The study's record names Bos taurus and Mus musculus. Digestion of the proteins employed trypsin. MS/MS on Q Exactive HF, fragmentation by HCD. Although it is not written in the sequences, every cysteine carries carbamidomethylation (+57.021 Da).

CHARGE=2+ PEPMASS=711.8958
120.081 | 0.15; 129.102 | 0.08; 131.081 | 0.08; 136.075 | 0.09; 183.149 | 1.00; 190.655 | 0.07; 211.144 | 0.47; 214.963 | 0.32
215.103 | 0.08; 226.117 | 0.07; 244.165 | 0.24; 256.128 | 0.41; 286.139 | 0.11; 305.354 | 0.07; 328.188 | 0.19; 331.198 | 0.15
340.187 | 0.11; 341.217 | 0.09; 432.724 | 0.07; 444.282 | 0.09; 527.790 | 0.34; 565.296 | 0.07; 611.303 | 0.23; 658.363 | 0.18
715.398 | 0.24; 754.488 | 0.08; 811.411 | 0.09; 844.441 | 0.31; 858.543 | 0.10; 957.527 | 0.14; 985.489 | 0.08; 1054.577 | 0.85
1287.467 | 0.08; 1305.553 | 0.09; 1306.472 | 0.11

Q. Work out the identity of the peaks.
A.
- 244.165: y(2) +PK
- 331.198: y(3) +S
- 444.282: y(4) +I
- 715.398: y(7) +GVD
- 844.441: y(8) +E
- 957.527: y(9) +L
- 1054.577: y(10) +P
- 527.790: y(10)^2+
- 256.128: b(3) +SAP
- 129.102: y(1)-18
- 131.081: a(2)
- 183.149: int PL-28
- 211.144: int PL
- 215.103: int VD
- 286.139: int EGV
- 328.188: int VDI
- 340.187: int PLE
- 611.303: int PLEGVD

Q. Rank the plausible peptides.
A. {"SAPLPLEGVDISPK": 0.99}

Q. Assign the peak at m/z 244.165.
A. The signal at m/z 244.165 is annotated y(2): the last 2 residues (PK), charge 1+.

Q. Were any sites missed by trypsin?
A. There are none.

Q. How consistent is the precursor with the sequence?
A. Error in ppm: +0.3 (calculated m/z 711.8956).

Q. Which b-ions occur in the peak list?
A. b3.